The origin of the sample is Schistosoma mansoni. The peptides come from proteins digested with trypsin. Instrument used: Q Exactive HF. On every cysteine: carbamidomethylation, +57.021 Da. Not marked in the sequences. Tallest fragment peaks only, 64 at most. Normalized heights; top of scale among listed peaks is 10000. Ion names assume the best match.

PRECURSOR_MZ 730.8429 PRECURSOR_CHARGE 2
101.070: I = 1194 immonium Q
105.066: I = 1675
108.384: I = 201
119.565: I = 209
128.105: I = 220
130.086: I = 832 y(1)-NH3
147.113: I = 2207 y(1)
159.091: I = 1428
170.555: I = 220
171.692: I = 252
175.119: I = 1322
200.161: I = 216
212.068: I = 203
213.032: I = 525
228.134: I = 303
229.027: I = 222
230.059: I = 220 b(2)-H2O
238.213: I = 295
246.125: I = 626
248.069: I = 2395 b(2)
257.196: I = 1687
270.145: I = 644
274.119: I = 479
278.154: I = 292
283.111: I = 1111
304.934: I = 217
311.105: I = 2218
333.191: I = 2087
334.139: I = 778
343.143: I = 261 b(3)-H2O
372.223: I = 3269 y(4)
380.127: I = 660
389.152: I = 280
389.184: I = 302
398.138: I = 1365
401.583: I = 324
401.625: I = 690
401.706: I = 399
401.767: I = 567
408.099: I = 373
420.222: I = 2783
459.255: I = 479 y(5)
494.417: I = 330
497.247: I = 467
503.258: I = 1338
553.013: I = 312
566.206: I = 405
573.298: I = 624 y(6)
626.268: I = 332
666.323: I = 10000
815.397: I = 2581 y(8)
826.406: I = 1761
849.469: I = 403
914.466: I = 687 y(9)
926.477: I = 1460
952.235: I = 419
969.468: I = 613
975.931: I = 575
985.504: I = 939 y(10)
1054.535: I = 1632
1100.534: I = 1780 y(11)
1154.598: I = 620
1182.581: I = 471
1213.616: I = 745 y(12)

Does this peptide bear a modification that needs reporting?
None.

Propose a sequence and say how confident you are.
- SCLDAVNQNSPGAK	99%